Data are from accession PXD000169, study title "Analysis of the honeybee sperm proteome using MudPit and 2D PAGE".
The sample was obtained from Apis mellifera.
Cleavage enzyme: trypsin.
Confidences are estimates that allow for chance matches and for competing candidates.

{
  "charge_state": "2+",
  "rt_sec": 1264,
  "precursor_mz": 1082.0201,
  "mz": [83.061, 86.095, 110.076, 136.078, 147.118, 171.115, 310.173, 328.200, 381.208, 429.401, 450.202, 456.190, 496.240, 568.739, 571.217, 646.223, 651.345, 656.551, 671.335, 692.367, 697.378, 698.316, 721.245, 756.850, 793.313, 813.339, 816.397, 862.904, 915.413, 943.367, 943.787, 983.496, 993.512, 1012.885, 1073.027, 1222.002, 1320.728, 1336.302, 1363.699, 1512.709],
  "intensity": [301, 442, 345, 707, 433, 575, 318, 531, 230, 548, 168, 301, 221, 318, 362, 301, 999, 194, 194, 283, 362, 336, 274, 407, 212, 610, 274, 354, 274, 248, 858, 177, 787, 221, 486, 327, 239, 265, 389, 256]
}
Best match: FGHNELDEPMLTQPLMYK
Match confidence: good, 90%
Modified residues: none
Share of listed intensity explained: 40%
Backbone bonds with an ion: 7 of 17
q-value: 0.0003
From protein: 2-oxoglutarate dehydrogenase, mitochondrial (LOC413768, A0A7M7MNB4)
Location: 548-565
Organism: Apis mellifera
Observed mass: 2162.026 Da
Fragment assignments:
  86.10 imm L/I
  136.08 imm Y
  147.12 y1
  310.17 y2
  456.19 b4
  651.35 y5
  698.32 b6
  756.85 b13^2
  813.34 b7
  993.51 y8
  1073.03 p-H2O^2
  1512.71 b13